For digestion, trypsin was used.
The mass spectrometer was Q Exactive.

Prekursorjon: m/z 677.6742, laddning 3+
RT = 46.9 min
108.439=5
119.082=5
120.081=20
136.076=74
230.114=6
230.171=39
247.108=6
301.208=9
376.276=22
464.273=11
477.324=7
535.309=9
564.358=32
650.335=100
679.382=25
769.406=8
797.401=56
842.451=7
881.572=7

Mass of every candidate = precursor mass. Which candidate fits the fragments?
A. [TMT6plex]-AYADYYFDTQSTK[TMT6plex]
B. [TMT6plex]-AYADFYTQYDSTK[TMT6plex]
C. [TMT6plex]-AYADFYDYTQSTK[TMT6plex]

Choose B, [TMT6plex]-AYADFYTQYDSTK[TMT6plex]. Matching b and y ions: 7 for A, 10 for B and 8 for C.

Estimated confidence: 99%
Annotation:
- 120.081: Imm-F
- 136.076: Imm-Y
- 230.114: internal TQ
- 230.171: whole tag
- 301.208: b1
- 376.276: y1
- 464.273: b2
- 477.324: y2
- 535.309: b3
- 564.358: y3
- 650.335: b4
- 679.382: y4
- 769.406: a5
- 797.401: b5
- 842.451: y5